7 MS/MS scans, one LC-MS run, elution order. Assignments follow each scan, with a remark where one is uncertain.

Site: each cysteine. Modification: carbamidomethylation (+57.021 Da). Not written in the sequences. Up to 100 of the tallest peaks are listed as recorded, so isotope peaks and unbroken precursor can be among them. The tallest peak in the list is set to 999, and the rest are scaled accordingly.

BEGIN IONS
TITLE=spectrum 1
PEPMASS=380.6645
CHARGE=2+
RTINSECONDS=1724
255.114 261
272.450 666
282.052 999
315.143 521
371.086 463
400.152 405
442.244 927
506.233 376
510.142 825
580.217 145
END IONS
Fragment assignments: nothing assigned
Best match: not identified

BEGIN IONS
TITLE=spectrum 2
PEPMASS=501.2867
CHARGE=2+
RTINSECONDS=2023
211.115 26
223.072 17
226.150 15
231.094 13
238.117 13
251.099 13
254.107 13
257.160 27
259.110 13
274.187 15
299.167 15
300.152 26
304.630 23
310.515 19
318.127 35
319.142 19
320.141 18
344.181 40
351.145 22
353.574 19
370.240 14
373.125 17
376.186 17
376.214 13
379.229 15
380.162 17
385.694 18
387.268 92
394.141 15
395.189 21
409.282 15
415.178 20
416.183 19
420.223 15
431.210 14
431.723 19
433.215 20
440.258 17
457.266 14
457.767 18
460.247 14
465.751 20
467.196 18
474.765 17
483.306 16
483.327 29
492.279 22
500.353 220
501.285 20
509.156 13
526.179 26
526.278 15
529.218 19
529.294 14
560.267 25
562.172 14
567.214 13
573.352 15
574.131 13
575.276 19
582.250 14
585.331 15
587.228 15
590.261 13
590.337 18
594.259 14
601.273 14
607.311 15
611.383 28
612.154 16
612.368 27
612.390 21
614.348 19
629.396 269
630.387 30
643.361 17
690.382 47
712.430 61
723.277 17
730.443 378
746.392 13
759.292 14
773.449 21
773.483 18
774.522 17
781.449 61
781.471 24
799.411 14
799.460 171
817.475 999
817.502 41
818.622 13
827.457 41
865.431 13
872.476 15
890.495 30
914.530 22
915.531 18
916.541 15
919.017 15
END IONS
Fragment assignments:
y2: 274.187
y3: 387.268
y5: 629.396
y6: 730.443
y7: 817.475
y8: 914.530
y8²⁺: 457.767
b8: 827.457
y2-NH3: 257.160
y3-NH3: 370.240
y4-NH3: 483.327
y5-H2O: 611.383
y5-NH3: 612.368
y6-H2O: 712.430
y7-H2O: 799.460
p-H2O²⁺: 492.279
p²⁺: 501.285
internal STE: 318.127
internal TEL: 344.181
internal PSTE: 415.178
internal STEL: 431.210
internal TELL: 457.266
y5-H2O isotope: 612.390
y8 isotope: 915.531
y8 2nd isotope: 916.541
Best match: SPSTELLVR [0.98]

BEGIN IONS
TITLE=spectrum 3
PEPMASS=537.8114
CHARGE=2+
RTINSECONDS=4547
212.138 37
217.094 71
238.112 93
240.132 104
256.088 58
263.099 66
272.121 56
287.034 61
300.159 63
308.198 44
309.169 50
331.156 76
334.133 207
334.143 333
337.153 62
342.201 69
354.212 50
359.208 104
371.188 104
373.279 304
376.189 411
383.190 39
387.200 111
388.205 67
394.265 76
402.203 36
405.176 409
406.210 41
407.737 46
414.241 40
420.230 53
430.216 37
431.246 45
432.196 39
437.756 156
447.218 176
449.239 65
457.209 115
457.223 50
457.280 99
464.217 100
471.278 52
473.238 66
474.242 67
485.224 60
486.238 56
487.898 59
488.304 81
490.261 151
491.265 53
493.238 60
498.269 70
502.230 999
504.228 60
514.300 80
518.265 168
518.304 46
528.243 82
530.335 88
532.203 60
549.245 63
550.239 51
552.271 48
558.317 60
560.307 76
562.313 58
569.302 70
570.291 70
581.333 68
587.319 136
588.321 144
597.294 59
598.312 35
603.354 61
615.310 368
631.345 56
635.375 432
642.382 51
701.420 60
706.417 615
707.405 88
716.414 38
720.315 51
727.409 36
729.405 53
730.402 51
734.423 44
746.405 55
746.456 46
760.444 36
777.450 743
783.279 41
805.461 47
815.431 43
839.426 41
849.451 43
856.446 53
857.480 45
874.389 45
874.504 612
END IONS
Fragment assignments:
y3: 373.279
y4: 488.304
y5: 635.375
y6: 706.417
y7: 777.450
y8: 874.504
y8²⁺: 437.756
b6: 587.319
b8: 815.431
y4-NH3: 471.278
y8-NH3: 857.480
internal PAA: 240.132
internal AFD: 334.143
internal DLL: 342.201
internal FDL: 376.189
internal PAAF: 387.200
internal AAFD: 405.176
internal PAAFD: 502.230
internal PAAFDL: 615.310
Best match: SLPAAFDLLK [0.98]

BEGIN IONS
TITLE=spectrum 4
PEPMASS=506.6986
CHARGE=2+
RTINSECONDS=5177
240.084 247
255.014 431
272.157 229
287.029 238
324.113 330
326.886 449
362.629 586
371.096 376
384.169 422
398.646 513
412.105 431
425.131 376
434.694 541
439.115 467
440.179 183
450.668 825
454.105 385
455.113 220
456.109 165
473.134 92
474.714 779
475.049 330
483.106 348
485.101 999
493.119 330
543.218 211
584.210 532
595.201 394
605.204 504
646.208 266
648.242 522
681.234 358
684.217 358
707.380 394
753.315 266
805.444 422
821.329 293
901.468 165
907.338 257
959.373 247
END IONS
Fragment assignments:
y7: 753.315
b7: 648.242
y9-H2O: 907.338
Best match: SDGSTAESQM [0.60]

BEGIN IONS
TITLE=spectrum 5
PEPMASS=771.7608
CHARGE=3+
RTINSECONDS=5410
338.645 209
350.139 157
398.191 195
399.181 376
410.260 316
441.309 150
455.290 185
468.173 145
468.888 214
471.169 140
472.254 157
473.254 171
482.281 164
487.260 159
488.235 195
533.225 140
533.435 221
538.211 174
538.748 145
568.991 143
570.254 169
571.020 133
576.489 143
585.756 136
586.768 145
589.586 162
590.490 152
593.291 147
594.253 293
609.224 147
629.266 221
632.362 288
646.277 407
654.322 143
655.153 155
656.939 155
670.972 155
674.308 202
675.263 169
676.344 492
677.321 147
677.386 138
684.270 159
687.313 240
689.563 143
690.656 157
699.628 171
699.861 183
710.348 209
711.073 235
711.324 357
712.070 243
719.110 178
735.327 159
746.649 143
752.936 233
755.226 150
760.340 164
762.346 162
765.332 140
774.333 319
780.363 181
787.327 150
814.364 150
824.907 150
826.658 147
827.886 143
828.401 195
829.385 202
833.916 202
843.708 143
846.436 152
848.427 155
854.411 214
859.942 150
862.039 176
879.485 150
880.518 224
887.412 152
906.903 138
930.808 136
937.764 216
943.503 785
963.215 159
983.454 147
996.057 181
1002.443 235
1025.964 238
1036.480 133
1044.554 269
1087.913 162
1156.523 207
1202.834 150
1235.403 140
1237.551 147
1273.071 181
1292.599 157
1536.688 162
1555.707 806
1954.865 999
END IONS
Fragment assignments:
y6: 676.344
y8: 846.436
y9: 943.503
y9²⁺: 472.254
y10: 1044.554
b4: 455.290
Best match: ELVLLSVTDTVVTPAVGPM[Oxidation]ISR [0.60]

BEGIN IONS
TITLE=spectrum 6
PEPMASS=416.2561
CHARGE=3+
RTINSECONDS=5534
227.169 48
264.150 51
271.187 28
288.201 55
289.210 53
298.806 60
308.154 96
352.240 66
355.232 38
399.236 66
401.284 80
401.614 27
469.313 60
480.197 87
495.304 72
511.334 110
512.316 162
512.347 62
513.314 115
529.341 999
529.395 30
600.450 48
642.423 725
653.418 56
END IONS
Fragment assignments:
y2: 288.201
y3: 401.284
y4: 529.341
y5: 642.423
y8²⁺: 495.304
y4-H2O: 511.334
y4-NH3: 512.316
internal LQI: 355.232
Best match: EKSIFLQIIR [0.95]

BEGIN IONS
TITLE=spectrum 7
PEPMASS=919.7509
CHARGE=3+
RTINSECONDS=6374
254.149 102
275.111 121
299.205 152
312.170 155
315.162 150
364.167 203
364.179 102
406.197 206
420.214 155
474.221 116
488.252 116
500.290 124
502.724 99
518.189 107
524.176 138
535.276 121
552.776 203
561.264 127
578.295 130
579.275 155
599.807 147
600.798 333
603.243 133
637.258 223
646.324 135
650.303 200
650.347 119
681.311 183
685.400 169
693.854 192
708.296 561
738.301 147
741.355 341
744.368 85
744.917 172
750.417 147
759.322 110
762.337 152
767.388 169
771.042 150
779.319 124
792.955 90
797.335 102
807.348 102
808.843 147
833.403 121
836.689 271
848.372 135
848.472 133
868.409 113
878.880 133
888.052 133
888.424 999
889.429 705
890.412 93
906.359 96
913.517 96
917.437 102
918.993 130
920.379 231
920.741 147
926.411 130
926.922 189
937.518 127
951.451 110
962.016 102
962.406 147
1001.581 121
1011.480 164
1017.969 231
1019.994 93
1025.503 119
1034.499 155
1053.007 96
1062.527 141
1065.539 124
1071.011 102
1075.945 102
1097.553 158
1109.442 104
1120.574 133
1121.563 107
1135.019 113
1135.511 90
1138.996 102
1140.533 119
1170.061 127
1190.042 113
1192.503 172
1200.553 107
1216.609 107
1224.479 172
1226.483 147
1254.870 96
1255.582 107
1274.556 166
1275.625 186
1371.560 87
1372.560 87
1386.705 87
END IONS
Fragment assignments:
y5: 578.295
y6: 741.355
y7: 888.424
y10: 1216.609
y12: 1386.705
y12²⁺: 693.854
y13²⁺: 767.388
y16²⁺: 917.437
b5: 637.258
b6: 708.296
b10: 1109.442
b11: 1224.479
b12: 1371.560
y3-H2O: 299.205
y5-NH3: 561.264
y10-H2O²⁺: 599.807
b8-H2O: 906.359
internal IEY: 406.197
y7 isotope: 889.429
b12 isotope: 1372.560
Best match: ACIEYASENADFIGNTLFYNM[Oxidation]IGK [0.90]

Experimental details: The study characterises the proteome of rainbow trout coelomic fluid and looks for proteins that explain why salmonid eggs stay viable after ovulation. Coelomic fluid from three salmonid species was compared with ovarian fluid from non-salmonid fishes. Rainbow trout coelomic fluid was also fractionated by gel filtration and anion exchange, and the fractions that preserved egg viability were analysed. The protease used was trypsin. Instrument for these spectra: timsTOF Pro.